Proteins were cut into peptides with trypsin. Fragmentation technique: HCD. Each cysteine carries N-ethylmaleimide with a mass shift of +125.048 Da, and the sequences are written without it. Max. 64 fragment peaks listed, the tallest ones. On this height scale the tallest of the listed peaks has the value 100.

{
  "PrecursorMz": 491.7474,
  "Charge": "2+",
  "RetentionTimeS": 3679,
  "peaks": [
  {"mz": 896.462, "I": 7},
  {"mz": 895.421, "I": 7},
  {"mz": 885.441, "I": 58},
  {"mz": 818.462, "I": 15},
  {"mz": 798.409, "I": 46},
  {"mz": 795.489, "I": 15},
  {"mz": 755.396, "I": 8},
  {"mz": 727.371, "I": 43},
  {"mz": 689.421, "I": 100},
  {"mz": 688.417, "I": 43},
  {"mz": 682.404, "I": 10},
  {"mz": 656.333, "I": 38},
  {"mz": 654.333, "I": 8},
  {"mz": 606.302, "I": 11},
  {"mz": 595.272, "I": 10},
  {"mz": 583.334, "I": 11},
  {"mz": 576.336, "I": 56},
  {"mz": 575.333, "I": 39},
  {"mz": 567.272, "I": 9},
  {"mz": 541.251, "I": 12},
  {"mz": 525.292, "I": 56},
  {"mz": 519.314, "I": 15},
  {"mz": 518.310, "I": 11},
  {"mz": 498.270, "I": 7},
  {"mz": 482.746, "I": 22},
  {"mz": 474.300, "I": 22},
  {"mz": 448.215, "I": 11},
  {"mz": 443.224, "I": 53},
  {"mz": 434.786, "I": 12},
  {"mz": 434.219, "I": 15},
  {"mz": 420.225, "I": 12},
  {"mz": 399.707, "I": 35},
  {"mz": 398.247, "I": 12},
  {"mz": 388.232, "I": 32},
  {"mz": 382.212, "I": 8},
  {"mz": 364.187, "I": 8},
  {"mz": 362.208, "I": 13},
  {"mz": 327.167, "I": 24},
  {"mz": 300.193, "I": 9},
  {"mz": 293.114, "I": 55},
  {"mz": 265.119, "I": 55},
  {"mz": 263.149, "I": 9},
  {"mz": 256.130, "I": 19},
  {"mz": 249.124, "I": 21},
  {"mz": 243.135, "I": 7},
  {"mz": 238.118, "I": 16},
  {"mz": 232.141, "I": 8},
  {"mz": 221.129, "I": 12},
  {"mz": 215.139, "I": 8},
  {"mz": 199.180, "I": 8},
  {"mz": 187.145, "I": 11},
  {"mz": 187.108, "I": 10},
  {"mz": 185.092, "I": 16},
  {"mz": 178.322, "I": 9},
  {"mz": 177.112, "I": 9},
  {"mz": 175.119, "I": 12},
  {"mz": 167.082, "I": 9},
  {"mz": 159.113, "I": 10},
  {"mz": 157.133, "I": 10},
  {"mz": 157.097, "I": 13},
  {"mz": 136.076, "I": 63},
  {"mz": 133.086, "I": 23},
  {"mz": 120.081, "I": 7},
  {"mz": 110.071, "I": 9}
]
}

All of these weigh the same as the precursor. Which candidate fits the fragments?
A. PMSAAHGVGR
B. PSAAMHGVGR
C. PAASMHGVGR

Result: B, PSAAMHGVGR.

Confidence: 0.99
Marked peaks: 110.071 immonium H; 157.097 a2; 167.082 b2-H2O; 175.119 y1; 185.092 b2; 232.141 y2; 238.118 b3-H2O; 256.130 b3; 263.149 y5^2+; 327.167 b4; 364.187 y7^2+; 388.232 y4; 399.707 y8^2+; 434.219 y9-H2O^2+; 443.224 y9^2+; 482.746 precursor-H2O^2+; 525.292 y5; 567.272 a6; 595.272 b6; 656.333 y6; 727.371 y7; 798.409 y8; 885.441 y9